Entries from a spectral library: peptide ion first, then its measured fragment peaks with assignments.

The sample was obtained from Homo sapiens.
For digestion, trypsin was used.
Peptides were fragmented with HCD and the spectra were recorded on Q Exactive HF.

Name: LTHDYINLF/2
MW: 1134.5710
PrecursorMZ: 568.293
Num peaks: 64
120.081 558 imm(F)
129.102 113
130.086 49
133.061 145
136.076 223 imm(Y)
142.123 27
143.117 85
146.060 47
147.112 85
157.134 37
159.092 29
159.112 75
163.111 92
166.086 300 y1
169.134 55
171.113 27
173.128 67
174.055 64
175.119 165
183.112 54
187.144 999 a2
197.129 37 b2-H2O
199.180 54
200.139 75 IN-CO internal
201.123 77
209.129 27
215.139 214 b2
228.134 52 IN internal
228.200 27
235.144 73
246.156 35
251.150 27
253.093 63 HD internal
267.090 42
269.106 29
279.170 67 y2
323.118 36
341.126 41
341.156 28
352.197 43 b3
354.141 31 THD internal
358.191 87
359.240 40
406.701 32
416.156 34 HDY internal
463.239 27
467.224 110 b4
472.322 59
515.077 59
517.202 37 THDY internal
543.361 189
602.293 60 a5
630.286 194 b5
643.281 32
672.403 158
694.351 32
715.375 31 a6
743.371 130 b6
744.324 30
751.375 33
840.393 26 b7-NH3
857.413 191 b7
862.477 55
919.498 529
Conf.: near certain, 99%

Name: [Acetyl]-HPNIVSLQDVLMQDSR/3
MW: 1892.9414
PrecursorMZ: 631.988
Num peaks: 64
120.081 272
129.066 30
129.102 106
130.086 49
133.086 27
135.080 29
136.076 999
140.071 35
147.113 131
163.112 98
173.128 69
175.119 104 y1
180.077 54 b1
185.092 110
187.108 40
199.181 28
201.123 62
207.113 77
212.103 37
215.138 48
218.150 39
228.135 65
235.075 36
235.108 43
243.134 40
244.093 51
262.151 138 y2
283.144 70
303.203 43
319.198 69
320.161 81
325.188 54 PNI internal
348.155 118
377.178 38 y3
391.174 34 b3
405.031 135
424.255 30 PNIV internal
434.225 73
458.262 29
504.256 77 b4
505.238 59 y4
533.793 27
552.245 30
590.337 37
597.288 107
603.324 74 b5
614.363 36
636.276 161 y5
654.856 41
672.343 65 b6-H2O
690.354 45 b6
710.372 63
718.885 66
749.361 199 y6
751.358 30
767.392 310
832.943 32
848.427 48 y7
914.462 270
922.536 38
963.456 64 y8
1046.525 61 b9
1077.526 27
1078.528 35
Conf.: very likely, 90%

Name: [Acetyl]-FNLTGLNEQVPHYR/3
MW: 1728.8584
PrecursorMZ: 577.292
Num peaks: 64
120.081 494 imm(F)
129.102 142
130.086 59
136.076 114 imm(Y)
143.118 39
147.113 95
149.045 121
162.091 159 a1
163.112 116
166.086 38
167.055 69
171.113 35
173.128 50
175.119 109 y1
183.113 34
183.149 53
185.165 68
187.144 36
190.086 126 b1
197.128 42
200.139 74
201.123 85
211.144 75
213.142 74
215.139 65
221.084 216
226.155 41
228.134 49
231.098 58
233.165 146
234.145 64
239.094 207
241.137 53
243.134 35
261.160 64
263.069 50
280.165 52
281.051 79
285.010 197
298.176 129
299.061 217
304.129 123 b2
338.182 43 y2
344.977 41
355.070 999
383.264 46
397.206 50
400.985 57
411.261 38
415.036 84
418.995 87
463.255 89
510.293 55
559.066 68
572.293 350 y4
623.377 34
671.362 70 y5
694.412 48
754.341 44
799.419 54 y6
886.497 125
928.464 62 y7
979.487 38
1042.509 64 y8
Conf.: very likely, 90%

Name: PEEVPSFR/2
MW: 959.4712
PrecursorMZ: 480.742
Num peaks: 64
120.081 163 imm(F)
127.050 46
129.066 24
129.102 113
130.086 47
133.043 56
136.076 63
143.118 27
147.113 59
157.133 65
158.092 40 y1-NH3
166.086 24
173.128 49
175.119 243 y1
183.113 27
185.092 36 PS internal
185.129 26
187.144 52
190.065 29
197.128 27 VP internal
199.108 692 a2
201.124 36 EV-CO internal
218.059 94
226.118 26
227.103 589 b2
229.119 23 EV internal
232.140 38
239.106 34
253.640 38 y4^2
259.092 59 EE internal
261.156 69
272.143 94
279.062 42
283.102 34
300.138 43
305.161 53 y2-NH3
314.151 26
322.188 33 y2
325.068 91
328.150 44 a3
331.144 71
349.187 28
356.145 570 b3
358.163 28 EEV internal
368.127 44
374.239 26
409.219 38 y3
427.219 54 a4
445.277 33
446.240 33
455.214 67 b4
488.262 36 y4-H2O
489.244 220 y4-NH3
506.272 999 y4
558.360 36
605.340 376 y5
629.397 63
705.351 28
716.372 91 y6-H2O
734.383 793 y6
742.480 23
799.501 23
845.415 118 y7-H2O
863.425 845 y7
Conf.: near certain, 99%